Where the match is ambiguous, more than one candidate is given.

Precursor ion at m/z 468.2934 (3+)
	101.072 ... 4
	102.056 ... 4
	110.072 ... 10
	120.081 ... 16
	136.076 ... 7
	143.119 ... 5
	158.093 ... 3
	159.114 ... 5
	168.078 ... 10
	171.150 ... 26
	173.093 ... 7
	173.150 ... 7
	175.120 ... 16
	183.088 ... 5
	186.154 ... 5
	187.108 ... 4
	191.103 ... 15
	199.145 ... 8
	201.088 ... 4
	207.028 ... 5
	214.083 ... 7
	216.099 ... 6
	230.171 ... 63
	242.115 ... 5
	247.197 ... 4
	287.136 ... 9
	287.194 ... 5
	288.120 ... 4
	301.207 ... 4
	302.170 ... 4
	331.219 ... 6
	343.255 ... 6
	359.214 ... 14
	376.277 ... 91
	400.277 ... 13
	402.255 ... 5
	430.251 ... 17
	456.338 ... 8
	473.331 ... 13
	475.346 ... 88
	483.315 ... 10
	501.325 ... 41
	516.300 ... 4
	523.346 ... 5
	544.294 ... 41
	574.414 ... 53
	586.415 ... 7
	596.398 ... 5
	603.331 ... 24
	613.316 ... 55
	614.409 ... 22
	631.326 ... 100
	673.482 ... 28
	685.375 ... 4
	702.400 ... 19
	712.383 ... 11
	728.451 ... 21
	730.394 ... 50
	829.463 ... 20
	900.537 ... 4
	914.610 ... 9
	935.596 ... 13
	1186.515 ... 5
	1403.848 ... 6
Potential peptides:
* (+229.16)-EANSVVVVK(+229.16)	99%
Mods: a TMT 6/10/11-plex tag on the N-terminus and a TMT 6/10/11-plex tag on K9
Bond coverage: 8 of 8
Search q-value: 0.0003
From protein: ABC transporter substrate-binding protein (H16_A1399, Q0KBT6)
Protein positions: 173-181
Cleavage: one end was not made by the enzyme
Assignments:
	101.072 ... 4 <none>
	102.056 ... 4 <Imm-E>
	110.072 ... 10 <none>
	120.081 ... 16 <none>
	136.076 ... 7 <none>
	143.119 ... 5 <none>
	158.093 ... 3 <none>
	159.114 ... 5 <int SV-28>
	168.078 ... 10 <none>
	171.150 ... 26 <int VV-28>
	173.093 ... 7 <none>
	173.150 ... 7 <none>
	175.120 ... 16 <none>
	183.088 ... 5 <none>
	186.154 ... 5 <none>
	187.108 ... 4 <int SV>
	191.103 ... 15 <none>
	199.145 ... 8 <int VV>
	201.088 ... 4 <none>
	207.028 ... 5 <none>
	214.083 ... 7 <none>
	216.099 ... 6 <none>
	230.171 ... 63 <cleaved tag>
	242.115 ... 5 <none>
	247.197 ... 4 <none>
	287.136 ... 9 <none>
	287.194 ... 5 <none>
	288.120 ... 4 <none>
	301.207 ... 4 <none>
	302.170 ... 4 <none>
	331.219 ... 6 <a1>
	343.255 ... 6 <none>
	359.214 ... 14 <b1>
	376.277 ... 91 <y1>
	400.277 ... 13 <none>
	402.255 ... 5 <a2>
	430.251 ... 17 <b2>
	456.338 ... 8 <none>
	473.331 ... 13 <none>
	475.346 ... 88 <y2>
	483.315 ... 10 <none>
	501.325 ... 41 <none>
	516.300 ... 4 <a3>
	523.346 ... 5 <none>
	544.294 ... 41 <b3>
	574.414 ... 53 <y3>
	586.415 ... 7 <none>
	596.398 ... 5 <none>
	603.331 ... 24 <a4>
	613.316 ... 55 <b4-18>
	614.409 ... 22 <none>
	631.326 ... 100 <b4>
	673.482 ... 28 <y4>
	685.375 ... 4 <none>
	702.400 ... 19 <a5>
	712.383 ... 11 <b5-18>
	728.451 ... 21 <none>
	730.394 ... 50 <b5>
	829.463 ... 20 <b6>
	900.537 ... 4 <none>
	914.610 ... 9 <none>
	935.596 ... 13 <none>
	1186.515 ... 5 <none>
	1403.848 ... 6 <none>

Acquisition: The sample is from Cupriavidus necator H16. The sample: strain: H16; material: cells. Proteins were subjected to digestion with trypsin. Instrument of acquisition: Q Exactive. The software merged each recognised isotope cluster into one peak at charge 1.